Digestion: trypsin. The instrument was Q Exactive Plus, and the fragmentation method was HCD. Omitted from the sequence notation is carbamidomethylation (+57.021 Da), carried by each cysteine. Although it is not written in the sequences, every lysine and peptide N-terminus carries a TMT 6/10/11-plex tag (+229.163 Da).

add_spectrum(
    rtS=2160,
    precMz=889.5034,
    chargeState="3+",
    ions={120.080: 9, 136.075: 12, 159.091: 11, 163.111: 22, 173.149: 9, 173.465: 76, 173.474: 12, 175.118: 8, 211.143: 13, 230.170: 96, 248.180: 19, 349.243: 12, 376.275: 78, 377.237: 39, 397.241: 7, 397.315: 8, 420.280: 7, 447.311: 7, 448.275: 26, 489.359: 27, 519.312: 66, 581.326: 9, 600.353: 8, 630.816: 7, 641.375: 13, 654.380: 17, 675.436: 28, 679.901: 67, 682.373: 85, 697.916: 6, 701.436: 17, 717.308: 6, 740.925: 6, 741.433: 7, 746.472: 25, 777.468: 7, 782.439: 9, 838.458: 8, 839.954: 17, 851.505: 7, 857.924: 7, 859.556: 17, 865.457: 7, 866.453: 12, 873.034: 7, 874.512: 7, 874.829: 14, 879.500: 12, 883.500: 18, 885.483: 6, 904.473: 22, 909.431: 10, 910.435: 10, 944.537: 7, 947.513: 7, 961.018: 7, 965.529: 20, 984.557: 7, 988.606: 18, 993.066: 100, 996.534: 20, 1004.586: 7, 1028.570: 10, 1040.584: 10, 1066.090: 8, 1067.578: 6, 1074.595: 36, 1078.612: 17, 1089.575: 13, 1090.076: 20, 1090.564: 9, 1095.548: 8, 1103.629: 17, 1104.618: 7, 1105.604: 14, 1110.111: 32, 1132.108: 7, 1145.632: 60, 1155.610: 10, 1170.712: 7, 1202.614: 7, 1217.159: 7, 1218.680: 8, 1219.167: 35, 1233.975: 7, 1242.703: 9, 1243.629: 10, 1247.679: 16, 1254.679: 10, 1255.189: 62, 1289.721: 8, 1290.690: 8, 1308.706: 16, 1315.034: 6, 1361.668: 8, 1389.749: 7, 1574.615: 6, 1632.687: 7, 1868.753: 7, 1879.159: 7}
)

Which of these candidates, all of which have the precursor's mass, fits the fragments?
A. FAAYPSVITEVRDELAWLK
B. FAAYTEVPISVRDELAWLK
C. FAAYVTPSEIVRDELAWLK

A, FAAYPSVITEVRDELAWLK. The number of matched b and y ions is 27 for A, 23 for B and 23 for C.

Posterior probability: 99%
Matched peaks:
120.080 → imm(F)
136.075 → imm(Y)
159.091 → imm(W)
230.170 → cleaved tag
349.243 → a1
376.275 → y1
377.237 → b1
397.241 → int. PSVI
420.280 → a2
448.275 → b2
489.359 → y2
519.312 → b3
654.380 → a4
675.436 → y3
679.901 → y9^2
682.373 → b4
746.472 → y4
782.439 → b12^2
839.954 → b13^2
859.556 → y5
866.453 → b6
883.500 → precursor-H2O^3
904.473 → b14^2
944.537 → y14^2
947.513 → b7-H2O
961.018 → b15^2
965.529 → b7
984.557 → y15-NH3^2
988.606 → y6
993.066 → y15^2
996.534 → b16^2
1066.090 → y16-NH3^2
1074.595 → y16^2
1078.612 → b8
1089.575 → b17^2
1090.076 → b17^2 isotope
1103.629 → y7
1110.111 → y17^2
1145.632 → y18^2
1242.703 → y8-NH3
1290.690 → b10-H2O
1308.706 → b10
1389.749 → b11-H2O